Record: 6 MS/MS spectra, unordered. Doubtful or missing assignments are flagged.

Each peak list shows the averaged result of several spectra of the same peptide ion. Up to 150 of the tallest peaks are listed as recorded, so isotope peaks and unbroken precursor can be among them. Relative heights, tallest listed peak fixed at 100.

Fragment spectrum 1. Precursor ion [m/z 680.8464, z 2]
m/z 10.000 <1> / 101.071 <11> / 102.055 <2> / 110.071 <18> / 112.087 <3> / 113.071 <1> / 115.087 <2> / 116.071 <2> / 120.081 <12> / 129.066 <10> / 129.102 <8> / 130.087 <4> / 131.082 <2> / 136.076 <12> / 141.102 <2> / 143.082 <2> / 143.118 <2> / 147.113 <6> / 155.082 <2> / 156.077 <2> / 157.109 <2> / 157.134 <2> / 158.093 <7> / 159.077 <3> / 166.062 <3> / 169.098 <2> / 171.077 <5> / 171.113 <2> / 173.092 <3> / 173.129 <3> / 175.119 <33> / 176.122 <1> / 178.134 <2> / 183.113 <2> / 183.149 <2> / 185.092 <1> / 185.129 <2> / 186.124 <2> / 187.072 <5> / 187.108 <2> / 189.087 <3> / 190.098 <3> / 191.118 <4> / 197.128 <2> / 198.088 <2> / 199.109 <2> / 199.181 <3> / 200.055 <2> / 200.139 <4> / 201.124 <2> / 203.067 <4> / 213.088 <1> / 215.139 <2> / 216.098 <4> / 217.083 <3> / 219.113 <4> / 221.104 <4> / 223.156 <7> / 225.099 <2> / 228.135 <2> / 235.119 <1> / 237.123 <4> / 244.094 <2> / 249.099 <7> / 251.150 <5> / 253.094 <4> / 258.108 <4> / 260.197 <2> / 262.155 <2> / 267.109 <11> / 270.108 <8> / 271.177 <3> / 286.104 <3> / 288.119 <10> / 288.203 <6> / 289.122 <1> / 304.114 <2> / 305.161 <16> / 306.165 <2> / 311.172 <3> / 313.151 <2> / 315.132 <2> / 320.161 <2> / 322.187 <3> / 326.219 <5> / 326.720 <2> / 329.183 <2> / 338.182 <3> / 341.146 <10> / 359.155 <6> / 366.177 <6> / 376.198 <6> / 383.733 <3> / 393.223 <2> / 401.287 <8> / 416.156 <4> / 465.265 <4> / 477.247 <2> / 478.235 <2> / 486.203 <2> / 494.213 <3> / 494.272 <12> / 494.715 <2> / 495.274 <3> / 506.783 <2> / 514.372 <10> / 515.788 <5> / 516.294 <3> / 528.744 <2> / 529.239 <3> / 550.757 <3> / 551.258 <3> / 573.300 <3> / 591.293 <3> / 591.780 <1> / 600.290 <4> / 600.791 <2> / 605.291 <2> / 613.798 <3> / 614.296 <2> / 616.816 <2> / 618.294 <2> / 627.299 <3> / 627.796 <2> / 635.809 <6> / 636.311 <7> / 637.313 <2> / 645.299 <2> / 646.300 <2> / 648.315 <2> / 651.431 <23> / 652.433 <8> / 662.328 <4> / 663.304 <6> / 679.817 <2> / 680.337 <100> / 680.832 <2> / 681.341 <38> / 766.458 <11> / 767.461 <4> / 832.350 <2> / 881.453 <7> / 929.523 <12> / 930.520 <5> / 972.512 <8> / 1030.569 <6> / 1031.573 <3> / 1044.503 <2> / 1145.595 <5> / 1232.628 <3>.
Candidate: GASN(+0.98)TYDHLIIR (0.99)
Modified residues: deamidation on N4 | Order taken from the database: G1-A2
Explained peaks:
101.071  a2
110.071  imm H
112.087  imm R-NH3
129.066  b2
136.076  imm Y
157.109  y1-H2O
158.093  y1-NH3
175.119  y1
176.122  y1 isotope
198.088  b3-H2O
216.098  b3
271.177  y2-NH3
286.104  SN(+0.98)T-H2O internal
288.203  y2
304.114  SN(+0.98)T internal
366.177  DHL internal
383.733  y6^2
401.287  y3
416.156  YDH internal
465.265  y7^2
506.783  y8-H2O^2
514.372  y4
515.788  y8^2
516.294  y8^2 isotope
529.239  YDHL internal
573.300  y9^2
616.816  y10^2
651.431  y5
652.433  y5 isotope
766.458  y6
767.461  y6 isotope
929.523  y7
930.520  y7 isotope
1030.569  y8
1031.573  y8 isotope
1145.595  y9
1232.628  y10

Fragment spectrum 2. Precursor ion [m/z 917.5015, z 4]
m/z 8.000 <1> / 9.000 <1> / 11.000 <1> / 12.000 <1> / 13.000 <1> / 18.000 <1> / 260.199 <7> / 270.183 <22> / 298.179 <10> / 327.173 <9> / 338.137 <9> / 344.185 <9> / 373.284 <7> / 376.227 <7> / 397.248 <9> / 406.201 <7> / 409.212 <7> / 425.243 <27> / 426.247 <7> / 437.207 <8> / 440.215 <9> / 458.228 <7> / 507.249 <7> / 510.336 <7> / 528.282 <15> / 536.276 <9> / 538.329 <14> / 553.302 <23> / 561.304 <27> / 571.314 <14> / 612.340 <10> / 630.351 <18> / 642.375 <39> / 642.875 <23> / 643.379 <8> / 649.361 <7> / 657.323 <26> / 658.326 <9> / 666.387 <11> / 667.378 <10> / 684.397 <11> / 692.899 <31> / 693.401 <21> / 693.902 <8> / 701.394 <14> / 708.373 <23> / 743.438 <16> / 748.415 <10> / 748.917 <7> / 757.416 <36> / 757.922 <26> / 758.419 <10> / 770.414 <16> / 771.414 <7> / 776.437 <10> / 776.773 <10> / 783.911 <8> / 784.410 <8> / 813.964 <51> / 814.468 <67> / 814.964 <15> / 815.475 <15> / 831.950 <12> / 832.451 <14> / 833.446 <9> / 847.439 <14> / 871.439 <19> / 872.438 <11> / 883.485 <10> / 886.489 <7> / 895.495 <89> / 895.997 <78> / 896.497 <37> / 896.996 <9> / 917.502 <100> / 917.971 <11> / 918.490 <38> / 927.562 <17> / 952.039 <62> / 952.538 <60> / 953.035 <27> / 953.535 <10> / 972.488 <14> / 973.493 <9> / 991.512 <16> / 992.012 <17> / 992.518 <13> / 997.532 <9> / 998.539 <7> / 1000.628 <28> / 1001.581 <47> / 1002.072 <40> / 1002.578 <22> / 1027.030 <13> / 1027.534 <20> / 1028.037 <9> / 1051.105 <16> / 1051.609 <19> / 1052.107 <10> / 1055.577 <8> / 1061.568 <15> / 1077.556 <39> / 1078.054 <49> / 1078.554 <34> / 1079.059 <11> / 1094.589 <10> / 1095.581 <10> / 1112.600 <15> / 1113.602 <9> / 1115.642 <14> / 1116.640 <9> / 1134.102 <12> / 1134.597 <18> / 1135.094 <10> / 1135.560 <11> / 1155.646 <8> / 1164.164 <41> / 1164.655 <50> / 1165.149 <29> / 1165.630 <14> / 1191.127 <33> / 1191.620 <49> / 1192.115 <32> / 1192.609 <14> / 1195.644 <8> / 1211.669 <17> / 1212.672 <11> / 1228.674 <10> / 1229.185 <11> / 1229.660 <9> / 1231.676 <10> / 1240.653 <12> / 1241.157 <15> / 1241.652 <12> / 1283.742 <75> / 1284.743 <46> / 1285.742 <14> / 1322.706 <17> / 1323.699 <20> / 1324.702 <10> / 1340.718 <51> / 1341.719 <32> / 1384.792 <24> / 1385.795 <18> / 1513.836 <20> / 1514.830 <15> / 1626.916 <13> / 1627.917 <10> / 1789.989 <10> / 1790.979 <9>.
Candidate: ETLNLLKENGVEPEVVLYLETPADAATLRDLLK (0.99)
Modified residues: none | Order taken from the database: E1-L3, K7-N9, P13-E14, P22-A23, A25-D30, L32-K33
Explained peaks:
260.199  y2
344.185  b3
373.284  y3
376.227  VLY internal
406.201  YLE internal
425.243  PEVV internal
426.247  PEVV internal isotope
440.215  b4-H2O
458.228  b4
507.249  YLET internal
538.329  PEVVL internal
553.302  b5-H2O
571.314  b5
642.375  y12^2
642.875  y12^2 isotope
643.379  y12^2 2nd isotope
666.387  b6-H2O
667.378  b6-NH3
684.397  b6
692.899  y13^2
693.401  y13^2 isotope
693.902  y13^2 2nd isotope
701.394  PEVVLY internal
748.415  y14-H2O^2
748.917  y14-H2O^2 isotope
757.416  y14^2
757.922  y14^2 isotope
758.419  y14^2 2nd isotope
776.437  y21^3
776.773  y21^3 isotope
783.911  b14^2
784.410  b14^2 isotope
813.964  y15^2
814.468  y15^2 isotope
814.964  y15^2 2nd isotope
815.475  y15^2 3rd isotope
886.489  y16-H2O^2
895.495  y16^2
895.997  y16^2 isotope
896.497  y16^2 2nd isotope
896.996  y16^2 3rd isotope
917.502  parent^4
952.039  y17^2
952.538  y17^2 isotope
953.035  y17^2 2nd isotope
953.535  y17^2 3rd isotope
1000.628  y9
1001.581  y18^2
1002.072  y18^2 isotope
1002.578  y18^2 2nd isotope
1051.105  y19^2
1051.609  y19^2 isotope
1052.107  y19^2 2nd isotope
1055.577  b9
1094.589  b10-H2O
1095.581  b10-H2O isotope
1112.600  b10
1113.602  b10 isotope
1115.642  y10
1116.640  y10 isotope
1155.646  y21-NH3^2
1164.164  y21^2
1164.655  y21^2 isotope
1165.149  y21^2 2nd isotope
1211.669  b11
1212.672  b11 isotope
1228.674  y22^2
1229.185  y22^2 isotope
1283.742  y12
1284.743  y12 isotope
1285.742  y12 2nd isotope
1322.706  b12-H2O
1323.699  b12-NH3
1324.702  b12-NH3 isotope
1340.718  b12
1341.719  b12 isotope
1384.792  y13
1385.795  y13 isotope
1513.836  y14
1514.830  y14 isotope
1626.916  y15
1627.917  y15 isotope
1789.989  y16
1790.979  y16 isotope

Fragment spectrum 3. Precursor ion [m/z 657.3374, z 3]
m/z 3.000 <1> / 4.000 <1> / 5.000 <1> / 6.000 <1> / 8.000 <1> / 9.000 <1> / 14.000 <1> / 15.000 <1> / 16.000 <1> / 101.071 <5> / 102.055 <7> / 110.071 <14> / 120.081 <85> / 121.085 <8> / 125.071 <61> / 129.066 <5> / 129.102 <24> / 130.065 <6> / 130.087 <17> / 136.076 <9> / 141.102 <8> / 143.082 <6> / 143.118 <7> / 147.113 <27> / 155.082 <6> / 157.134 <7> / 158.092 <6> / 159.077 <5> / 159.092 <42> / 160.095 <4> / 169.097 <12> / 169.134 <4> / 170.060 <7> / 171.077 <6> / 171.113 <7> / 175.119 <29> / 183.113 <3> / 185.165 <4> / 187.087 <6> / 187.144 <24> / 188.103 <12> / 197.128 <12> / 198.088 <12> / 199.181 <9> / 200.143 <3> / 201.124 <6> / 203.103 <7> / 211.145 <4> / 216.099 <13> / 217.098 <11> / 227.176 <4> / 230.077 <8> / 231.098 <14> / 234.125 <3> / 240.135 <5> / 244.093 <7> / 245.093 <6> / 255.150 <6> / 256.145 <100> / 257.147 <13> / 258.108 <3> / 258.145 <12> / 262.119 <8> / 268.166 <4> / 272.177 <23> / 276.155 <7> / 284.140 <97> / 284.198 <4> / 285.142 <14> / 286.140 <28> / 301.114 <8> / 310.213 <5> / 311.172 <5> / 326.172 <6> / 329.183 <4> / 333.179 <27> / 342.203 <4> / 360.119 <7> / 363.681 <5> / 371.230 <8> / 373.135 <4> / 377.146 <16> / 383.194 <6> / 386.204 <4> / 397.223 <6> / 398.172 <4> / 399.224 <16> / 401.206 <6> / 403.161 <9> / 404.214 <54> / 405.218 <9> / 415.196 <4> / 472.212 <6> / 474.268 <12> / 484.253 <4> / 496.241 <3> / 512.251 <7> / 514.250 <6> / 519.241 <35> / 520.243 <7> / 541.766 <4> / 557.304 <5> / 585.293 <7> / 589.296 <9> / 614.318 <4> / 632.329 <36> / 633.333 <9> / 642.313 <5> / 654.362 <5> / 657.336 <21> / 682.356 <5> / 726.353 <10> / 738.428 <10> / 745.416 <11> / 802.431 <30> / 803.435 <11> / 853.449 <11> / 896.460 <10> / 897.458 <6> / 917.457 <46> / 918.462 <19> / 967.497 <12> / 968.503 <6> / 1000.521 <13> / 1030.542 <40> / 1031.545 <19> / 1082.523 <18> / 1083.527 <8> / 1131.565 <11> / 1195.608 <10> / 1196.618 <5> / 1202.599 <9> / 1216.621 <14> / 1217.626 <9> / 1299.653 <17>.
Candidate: FNDAITLIDAGLHDLADR (0.99)
Modified residues: none | Order taken from the database: F1-N2, A4-L7, L15-D17
Explained peaks:
110.071  imm H
120.081  imm F
121.085  imm F isotope
158.092  y1-NH3
175.119  y1
234.125  a2
244.093  DAG internal
245.093  b2-NH3
262.119  b2
301.114  NDA internal
342.203  LID internal
360.119  b3-NH3
363.681  y6^2
377.146  b3
401.206  DAIT internal
474.268  y4
484.253  y9^2
541.766  y10^2
589.296  y5
657.336  parent^3
682.356  b13-H2O^2
726.353  y6
896.460  y8
897.458  y8 isotope
967.497  y9
968.503  y9 isotope
1082.523  y10
1083.527  y10 isotope
1131.565  b11
1195.608  y11
1196.618  y11 isotope

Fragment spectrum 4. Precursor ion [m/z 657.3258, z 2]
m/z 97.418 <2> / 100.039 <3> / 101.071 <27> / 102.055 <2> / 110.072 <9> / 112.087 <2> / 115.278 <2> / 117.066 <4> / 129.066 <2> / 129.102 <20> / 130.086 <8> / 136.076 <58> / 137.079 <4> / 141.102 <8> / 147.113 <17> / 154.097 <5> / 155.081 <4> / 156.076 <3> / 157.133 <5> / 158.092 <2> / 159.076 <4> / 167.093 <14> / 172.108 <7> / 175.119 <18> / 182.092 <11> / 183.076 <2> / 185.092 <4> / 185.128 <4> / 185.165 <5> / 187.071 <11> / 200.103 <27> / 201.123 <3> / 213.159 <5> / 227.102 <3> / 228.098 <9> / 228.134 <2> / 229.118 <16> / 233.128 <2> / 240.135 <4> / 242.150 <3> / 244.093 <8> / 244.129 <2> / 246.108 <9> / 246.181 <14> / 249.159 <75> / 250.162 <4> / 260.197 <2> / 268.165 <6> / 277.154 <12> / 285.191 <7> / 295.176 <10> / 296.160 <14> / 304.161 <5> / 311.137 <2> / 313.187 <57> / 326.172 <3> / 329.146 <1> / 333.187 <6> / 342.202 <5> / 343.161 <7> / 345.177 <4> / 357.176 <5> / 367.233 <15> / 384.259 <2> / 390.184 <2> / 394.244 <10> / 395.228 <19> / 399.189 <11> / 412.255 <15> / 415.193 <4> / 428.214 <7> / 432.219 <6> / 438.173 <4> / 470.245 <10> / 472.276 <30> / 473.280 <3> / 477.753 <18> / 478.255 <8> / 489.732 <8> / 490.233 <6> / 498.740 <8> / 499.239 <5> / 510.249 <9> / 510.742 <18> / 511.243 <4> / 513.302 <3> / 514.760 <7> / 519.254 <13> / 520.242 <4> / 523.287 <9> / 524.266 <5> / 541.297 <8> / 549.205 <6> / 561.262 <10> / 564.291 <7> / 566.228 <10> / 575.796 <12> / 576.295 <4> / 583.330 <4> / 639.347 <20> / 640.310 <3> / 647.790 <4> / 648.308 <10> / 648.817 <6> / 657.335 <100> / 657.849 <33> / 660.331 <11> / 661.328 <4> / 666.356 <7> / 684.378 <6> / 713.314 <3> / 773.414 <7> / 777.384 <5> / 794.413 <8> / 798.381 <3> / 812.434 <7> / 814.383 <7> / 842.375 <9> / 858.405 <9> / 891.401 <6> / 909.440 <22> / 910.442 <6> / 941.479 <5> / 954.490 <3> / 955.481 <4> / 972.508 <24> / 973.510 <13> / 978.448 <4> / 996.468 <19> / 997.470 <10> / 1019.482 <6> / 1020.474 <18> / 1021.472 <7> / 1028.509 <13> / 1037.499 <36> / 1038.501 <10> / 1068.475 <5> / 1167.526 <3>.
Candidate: GEVSEQTIHSAR (0.90)
Modified residues: none | Order taken from the database: G1-E2, S10-A11
Explained peaks:
101.071  imm Q
102.055  imm E
110.072  imm H
112.087  imm R-NH3
158.092  y1-NH3
159.076  a2
175.119  y1
187.071  b2
333.187  y3
470.245  y4
514.760  y9^2
561.262  b11-H2O^2
564.291  y10^2
583.330  y5
648.817  parent-NH3^2
684.378  y6
713.314  b7-H2O
812.434  y7
941.479  y8
1028.509  y9

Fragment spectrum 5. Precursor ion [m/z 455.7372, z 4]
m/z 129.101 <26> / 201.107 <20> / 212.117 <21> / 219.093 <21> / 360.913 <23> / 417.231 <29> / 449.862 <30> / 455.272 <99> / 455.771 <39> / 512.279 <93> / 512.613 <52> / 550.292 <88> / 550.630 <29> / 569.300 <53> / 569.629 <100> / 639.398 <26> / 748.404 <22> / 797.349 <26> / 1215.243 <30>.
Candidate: GGGN(+0.98)ERPQNNRPAAKPR (0.60); alternatively GGGNERPQNN(+0.98)RPAAKPR (0.15); alternatively GGGNERPQN(+0.98)NRPAAKPR (0.15)
Localization is not certain.
Explained peaks, assuming the first:
512.279  y9^2
550.292  y14^3
550.630  y14^3 isotope
569.300  y15^3
569.629  y15^3 isotope
639.398  y6
797.349  b8

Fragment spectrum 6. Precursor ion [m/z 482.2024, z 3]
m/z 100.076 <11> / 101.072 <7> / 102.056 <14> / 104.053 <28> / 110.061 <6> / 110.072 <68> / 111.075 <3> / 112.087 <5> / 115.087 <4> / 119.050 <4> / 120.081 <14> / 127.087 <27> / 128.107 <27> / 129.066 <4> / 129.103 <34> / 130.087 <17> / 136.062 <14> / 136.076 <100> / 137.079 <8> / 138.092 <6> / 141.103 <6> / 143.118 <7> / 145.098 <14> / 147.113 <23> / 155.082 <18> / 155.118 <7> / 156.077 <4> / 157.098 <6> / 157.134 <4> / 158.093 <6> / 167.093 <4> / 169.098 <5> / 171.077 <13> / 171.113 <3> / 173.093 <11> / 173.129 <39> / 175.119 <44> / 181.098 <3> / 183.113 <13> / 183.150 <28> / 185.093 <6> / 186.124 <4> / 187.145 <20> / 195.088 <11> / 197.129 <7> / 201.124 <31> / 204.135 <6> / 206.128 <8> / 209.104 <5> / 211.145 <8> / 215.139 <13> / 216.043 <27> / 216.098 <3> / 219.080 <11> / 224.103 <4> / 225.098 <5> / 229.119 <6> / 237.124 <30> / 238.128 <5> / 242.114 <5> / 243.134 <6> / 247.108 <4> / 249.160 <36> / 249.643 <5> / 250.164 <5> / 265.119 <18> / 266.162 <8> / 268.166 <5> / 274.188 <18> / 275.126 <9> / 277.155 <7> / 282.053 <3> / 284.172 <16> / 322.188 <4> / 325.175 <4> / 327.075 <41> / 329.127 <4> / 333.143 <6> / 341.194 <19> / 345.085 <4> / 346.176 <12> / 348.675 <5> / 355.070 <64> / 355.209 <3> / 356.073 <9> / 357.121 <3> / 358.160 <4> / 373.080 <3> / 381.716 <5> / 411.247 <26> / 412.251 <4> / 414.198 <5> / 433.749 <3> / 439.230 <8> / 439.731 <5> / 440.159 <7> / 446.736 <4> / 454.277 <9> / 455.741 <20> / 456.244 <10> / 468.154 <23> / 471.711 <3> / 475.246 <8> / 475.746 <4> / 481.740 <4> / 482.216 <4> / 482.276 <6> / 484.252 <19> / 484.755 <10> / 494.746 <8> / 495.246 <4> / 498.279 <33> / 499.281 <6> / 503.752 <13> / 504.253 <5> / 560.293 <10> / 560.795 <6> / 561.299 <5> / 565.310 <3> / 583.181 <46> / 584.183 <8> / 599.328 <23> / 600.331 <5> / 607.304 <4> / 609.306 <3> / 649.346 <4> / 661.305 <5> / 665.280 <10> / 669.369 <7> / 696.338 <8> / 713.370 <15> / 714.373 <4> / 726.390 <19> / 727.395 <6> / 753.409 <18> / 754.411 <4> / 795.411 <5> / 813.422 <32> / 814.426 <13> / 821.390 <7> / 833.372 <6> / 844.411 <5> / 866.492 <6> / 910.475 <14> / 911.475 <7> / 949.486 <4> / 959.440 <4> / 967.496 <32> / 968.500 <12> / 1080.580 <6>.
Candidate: EY(+79.97)LDMNTSHVR (0.99)
Modified residues: phosphorylation on Y2 | Order taken from the database: E1-Y2
Explained peaks:
102.056  a1
104.053  imm M
110.072  imm H
111.075  imm H isotope
112.087  imm R-NH3
136.076  imm Y
137.079  imm Y isotope
158.093  y1-NH3
175.119  y1
206.128  y3^2
216.043  imm Y(ph)
249.643  y4^2
274.188  y2
345.085  a2
348.675  y6-NH3^2
355.070  b2-H2O
356.073  b2-H2O isotope
373.080  b2
411.247  y3
412.251  y3 isotope
414.198  y7-NH3^2
468.154  b3-H2O
471.711  y8-NH3^2
498.279  y4
499.281  y4 isotope
583.181  b4-H2O
584.183  b4-H2O isotope
599.328  y5
600.331  y5 isotope
696.338  y6-NH3
713.370  y6
714.373  y6 isotope
844.411  y7
959.440  y8

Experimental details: The sample material stems from Escherichia coli. Fragmentation was carried out by HCD.